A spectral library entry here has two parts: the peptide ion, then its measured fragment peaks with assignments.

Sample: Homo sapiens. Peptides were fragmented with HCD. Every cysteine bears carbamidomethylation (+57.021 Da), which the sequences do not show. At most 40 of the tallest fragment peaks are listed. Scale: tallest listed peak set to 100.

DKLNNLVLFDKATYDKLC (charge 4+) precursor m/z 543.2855
* {101.071, 11}
* {102.056, 21}
* {120.081, 52} [immonium F]
* {129.102, 100}
* {136.076, 21} [immonium Y]
* {179.049, 51} [y1]
* {185.165, 26} [int LV-28]
* {199.181, 23}
* {213.160, 17} [int LV]
* {226.119, 27} [b2-18]
* {227.176, 11}
* {228.134, 30} [int LN]
* {233.165, 24} [int LF-28]
* {244.129, 37} [b2]
* {261.159, 15} [int LF]
* {292.132, 25} [y2]
* {335.697, 20}
* {349.695, 12} [b6^2]
* {391.197, 21} [int FDK]
* {420.226, 12} [y3]
* {499.751, 12} [y8^2]
* {504.283, 12} [int LFDK]
* {507.253, 42}
* {535.254, 15} [y4]
* {557.259, 17}
* {563.794, 16}
* {568.272, 51} [b5-17]
* {585.299, 72} [b5]
* {590.814, 17}
* {620.335, 28}
* {630.801, 34} [y10^2]
* {640.350, 12}
* {676.394, 12}
* {681.359, 24} [b6-17]
* {687.342, 68} [y11^2]
* {698.394, 34}
* {736.876, 23} [y12^2]
* {799.362, 23} [y6]
* {870.401, 22} [y7]
* {1082.549, 12}
Assignment confidence: near certain, 99%

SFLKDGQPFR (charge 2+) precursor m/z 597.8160
* {110.071, 3}
* {120.081, 14} [immonium F]
* {129.102, 55}
* {136.075, 3}
* {147.112, 3}
* {175.119, 18} [y1]
* {183.148, 4}
* {200.138, 7}
* {201.122, 5}
* {207.112, 66} [a2]
* {229.118, 3}
* {235.107, 59} [b2]
* {242.185, 15} [int LK]
* {282.167, 3}
* {325.187, 4}
* {348.189, 7} [b3]
* {379.220, 15}
* {402.213, 12} [y3-17]
* {415.710, 4} [y7-17^2]
* {419.240, 21} [y3]
* {424.223, 32} [y7^2]
* {480.764, 33} [y8^2]
* {496.255, 6}
* {547.294, 5} [y4]
* {554.299, 7} [y9^2]
* {589.307, 5} [p-17^2]
* {591.309, 7} [b5]
* {604.319, 67} [y5]
* {654.395, 9}
* {719.345, 100} [y6]
* {741.427, 11}
* {757.428, 12}
* {776.389, 3} [b7]
* {830.407, 5} [y7-17]
* {847.439, 64} [y7]
* {856.447, 11}
* {960.524, 35} [y8]
* {967.565, 6}
* {969.538, 6}
* {1065.557, 3}
Assignment confidence: near certain, 99%